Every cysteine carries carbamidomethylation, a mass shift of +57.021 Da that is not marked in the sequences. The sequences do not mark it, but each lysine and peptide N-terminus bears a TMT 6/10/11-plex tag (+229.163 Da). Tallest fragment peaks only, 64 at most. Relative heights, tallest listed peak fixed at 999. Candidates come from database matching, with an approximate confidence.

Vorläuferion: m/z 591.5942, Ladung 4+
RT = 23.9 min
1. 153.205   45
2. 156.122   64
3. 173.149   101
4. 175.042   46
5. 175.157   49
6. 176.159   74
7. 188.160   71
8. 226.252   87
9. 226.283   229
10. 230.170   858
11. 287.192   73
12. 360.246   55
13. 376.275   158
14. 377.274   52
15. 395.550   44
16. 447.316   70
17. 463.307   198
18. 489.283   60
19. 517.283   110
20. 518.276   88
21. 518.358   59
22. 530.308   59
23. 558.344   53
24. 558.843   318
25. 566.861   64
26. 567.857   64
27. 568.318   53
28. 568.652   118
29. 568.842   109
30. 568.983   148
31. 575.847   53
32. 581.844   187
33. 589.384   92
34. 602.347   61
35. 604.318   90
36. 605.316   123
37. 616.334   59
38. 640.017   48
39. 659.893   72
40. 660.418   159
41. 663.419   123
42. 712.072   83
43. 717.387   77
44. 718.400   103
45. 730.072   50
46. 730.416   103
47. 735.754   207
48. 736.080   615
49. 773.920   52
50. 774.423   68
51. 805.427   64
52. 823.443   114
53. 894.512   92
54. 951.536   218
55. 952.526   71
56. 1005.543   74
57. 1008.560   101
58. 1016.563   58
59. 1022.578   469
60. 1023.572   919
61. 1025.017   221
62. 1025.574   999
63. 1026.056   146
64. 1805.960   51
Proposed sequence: AEEKEGEKDAAAAK
How sure: 0.99
Other contenders: none close
Modified residues: only the fixed ones | Formula: C91[13C]16H179N21[15N]4O33 | Calculated mass: 2362.3515 Da | Bond coverage: 8 of 13 | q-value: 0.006 | From protein: Brain acid soluble protein 1 (BASP1, P80723) | Protein positions: 66-79 | Protein's organism: Homo sapiens | Observed mass: 2362.348 Da | Order taken from the database: A1-E5, G6-E7
Fragment matches: 376.275: y1, 447.316: y2, 518.358: y3, 589.384: y4, 660.418: y5, 566.861: y7^2+, 659.893: y9^2+, 616.334: b7^2+, 530.308: b8^3+, 568.652: b9^3+, 558.344: y7-17^2+, 894.512: y11-17^2+, 1023.572: y13-17^2+, 230.170: intact tag, 568.983: b9^3+ isotope

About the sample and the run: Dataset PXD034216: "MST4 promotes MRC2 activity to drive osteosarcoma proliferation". Taxon: Homo sapiens. The sample: strain: SaOS-2; material: osteosarcoma cells; tmt mix: MST4 overexpression and empty vector control, three replicates each. Enzymatic digestion was performed using trypsin. Setup: Orbitrap Fusion, HCD.